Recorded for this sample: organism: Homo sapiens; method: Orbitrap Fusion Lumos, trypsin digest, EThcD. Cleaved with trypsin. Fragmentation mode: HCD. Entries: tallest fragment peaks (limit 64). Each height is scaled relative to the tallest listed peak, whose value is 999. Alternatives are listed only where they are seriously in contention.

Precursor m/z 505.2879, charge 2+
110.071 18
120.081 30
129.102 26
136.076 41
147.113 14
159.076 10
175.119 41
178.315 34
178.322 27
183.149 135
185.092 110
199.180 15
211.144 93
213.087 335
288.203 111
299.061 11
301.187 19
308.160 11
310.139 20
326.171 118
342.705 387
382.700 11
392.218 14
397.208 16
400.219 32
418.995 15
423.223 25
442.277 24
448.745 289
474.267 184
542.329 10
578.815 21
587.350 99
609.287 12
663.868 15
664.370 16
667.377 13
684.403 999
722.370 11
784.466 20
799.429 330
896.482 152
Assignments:
* 175.119 = y1
* 288.203 = y2
* 474.267 = y4
* 587.350 = y5
* 684.403 = y6
* 342.705 = y6^2
* 799.429 = y7
* 400.219 = y7^2
* 896.482 = y8
* 448.745 = y8^2
* 211.144 = b2
* 326.171 = b3
* 423.223 = b4
* 722.370 = b7
* 667.377 = y6-NH3
* 308.160 = b3-H2O
* 183.149 = a2
* 185.092 = int. PD-CO
* 213.087 = int. PD
* 310.139 = int. PDP
* 397.208 = int. PIGE
* 609.287 = int. PDPIGE
Peptide candidates:
1. LPDPIGEIR | very high
Error: +0.8 ppm | Matched intensity: 90% | Bond coverage: 7 of 8 | Stretches of unproven order: G6-E7